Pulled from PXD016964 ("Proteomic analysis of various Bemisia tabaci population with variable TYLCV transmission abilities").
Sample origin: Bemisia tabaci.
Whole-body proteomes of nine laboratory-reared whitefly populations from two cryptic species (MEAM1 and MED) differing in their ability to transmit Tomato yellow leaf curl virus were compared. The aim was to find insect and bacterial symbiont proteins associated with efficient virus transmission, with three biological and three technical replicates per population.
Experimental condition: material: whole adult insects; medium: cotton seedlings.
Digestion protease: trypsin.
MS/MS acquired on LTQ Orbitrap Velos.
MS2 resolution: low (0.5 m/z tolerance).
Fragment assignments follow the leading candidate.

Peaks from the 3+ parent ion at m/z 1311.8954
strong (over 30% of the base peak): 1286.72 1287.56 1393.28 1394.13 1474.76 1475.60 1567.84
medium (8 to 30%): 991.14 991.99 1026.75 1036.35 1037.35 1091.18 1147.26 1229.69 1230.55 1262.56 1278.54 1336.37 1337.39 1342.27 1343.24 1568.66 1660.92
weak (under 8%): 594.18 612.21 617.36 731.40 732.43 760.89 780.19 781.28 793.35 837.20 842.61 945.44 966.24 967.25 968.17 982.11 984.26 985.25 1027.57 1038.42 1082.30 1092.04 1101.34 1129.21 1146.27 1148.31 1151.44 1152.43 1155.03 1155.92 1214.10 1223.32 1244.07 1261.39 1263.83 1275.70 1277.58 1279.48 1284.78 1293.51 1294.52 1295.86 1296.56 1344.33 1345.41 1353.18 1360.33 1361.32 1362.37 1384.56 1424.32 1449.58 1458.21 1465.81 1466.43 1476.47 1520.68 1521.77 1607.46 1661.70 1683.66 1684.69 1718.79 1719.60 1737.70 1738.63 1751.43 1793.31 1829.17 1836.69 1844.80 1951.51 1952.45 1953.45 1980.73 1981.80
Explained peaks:
991.14	y18++
1036.35	y9
1026.75	y19++
1336.37	y12
1278.54	y23-H2O++
1091.18	y20++
1342.27	b10-H2O
1337.39	y12 M+1
1147.26	b8
1343.24	b10-H2O M+1
1360.33	b10
780.19	b6-H2O
966.24	b7-H2O
1980.73	y18
1151.44	y10
1261.39	b9
1521.77	y14 M+1
1361.32	b10 M+1
1148.31	b8 M+1
1981.80	y18 M+1
1607.46	b12-H2O
1520.68	y14
781.28	b6-H2O M+1
1152.43	y10 M+1
984.26	b7
1683.66	y15
967.25	b7-H2O M+1
1155.03	y21++
1829.17	y31++
1684.69	y15 M+1
Likeliest peptide: EFAC(mmts)DWWYNVNC(triox)QEAPSLYALNADPAHNPFEPK, 0.90
Modified residues: methylthio (MMTS) blocking on C4 and trioxidation on C12
Chemical formula: C176H241N43O55S3
Monoisotopic mass: 3932.6545 Da
Intensity explained: 23%
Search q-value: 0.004
Protein: Chitin-binding type-2 domain-containing protein (BEMITA_LOCUS4807, A0A9P0A7D2)
Taxon: Bemisia tabaci
Observed mass: 3932.664 Da
Stretches of unproven order: E1-F2, A3-W7, N11-C12, P16-L18, A20-L21, N22-A23, P25-K33